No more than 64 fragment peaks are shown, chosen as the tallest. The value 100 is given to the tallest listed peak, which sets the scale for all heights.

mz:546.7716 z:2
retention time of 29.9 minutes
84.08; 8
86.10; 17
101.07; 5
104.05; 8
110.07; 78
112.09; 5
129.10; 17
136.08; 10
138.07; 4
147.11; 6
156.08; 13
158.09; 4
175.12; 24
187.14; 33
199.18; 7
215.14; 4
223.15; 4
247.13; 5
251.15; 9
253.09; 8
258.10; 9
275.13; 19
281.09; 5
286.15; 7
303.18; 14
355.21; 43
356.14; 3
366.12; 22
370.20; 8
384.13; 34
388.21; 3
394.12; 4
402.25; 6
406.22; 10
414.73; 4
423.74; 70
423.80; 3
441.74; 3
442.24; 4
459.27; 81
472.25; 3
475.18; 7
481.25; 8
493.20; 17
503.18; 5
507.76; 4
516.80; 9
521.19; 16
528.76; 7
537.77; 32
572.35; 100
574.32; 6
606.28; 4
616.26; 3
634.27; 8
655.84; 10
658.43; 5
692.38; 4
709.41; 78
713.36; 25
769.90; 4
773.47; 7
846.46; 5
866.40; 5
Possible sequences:
1) MDHHLGVGAR (high, 99%)
Modified residues: none
Theoretical neutral mass: 1091.5294 Da
Error: -0.7 ppm
Explained intensity: 76%
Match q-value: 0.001
Measured neutral mass: 1091.529 Da
Fragment annotation:
84.08; 8 ?
86.10; 17 imm. L/I
101.07; 5 ?
104.05; 8 imm. M
110.07; 78 imm. H
112.09; 5 imm. R-NH3
129.10; 17 ?
136.08; 10 ?
138.07; 4 ?
147.11; 6 ?
156.08; 13 ?
158.09; 4 y1-NH3
175.12; 24 y1
187.14; 33 ?
199.18; 7 ?
215.14; 4 ?
223.15; 4 int. HL-CO
247.13; 5 int. HH-CO
251.15; 9 int. HL
253.09; 8 int. DH
258.10; 9 ?
275.13; 19 int. HH
281.09; 5 ?
286.15; 7 y3-NH3
303.18; 14 y3
355.21; 43 y7^2
356.14; 3 a3
366.12; 22 b3-H2O
370.20; 8 ?
384.13; 34 b3
388.21; 3 int. HHL
394.12; 4 ?
402.25; 6 y4
406.22; 10 ?
414.73; 4 ?
423.74; 70 y8^2
423.80; 3 ?
441.74; 3 ?
442.24; 4 y5-NH3
459.27; 81 y5
472.25; 3 y9-H2O^2
475.18; 7 ?
481.25; 8 y9^2
493.20; 17 a4
503.18; 5 b4-H2O
507.76; 4 ?
516.80; 9 ?
521.19; 16 b4
528.76; 7 ?
537.77; 32 prec-H2O^2
572.35; 100 y6
574.32; 6 ?
606.28; 4 a5
616.26; 3 b5-H2O
634.27; 8 b5
655.84; 10 ?
658.43; 5 ?
692.38; 4 y7-NH3
709.41; 78 y7
713.36; 25 ?
769.90; 4 ?
773.47; 7 ?
846.46; 5 y8
866.40; 5 ?

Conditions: The sample is from Maribacter sp. MAR_2009_72. Digestion was done with trypsin. Data were collected with HCD fragmentation on Q Exactive HF.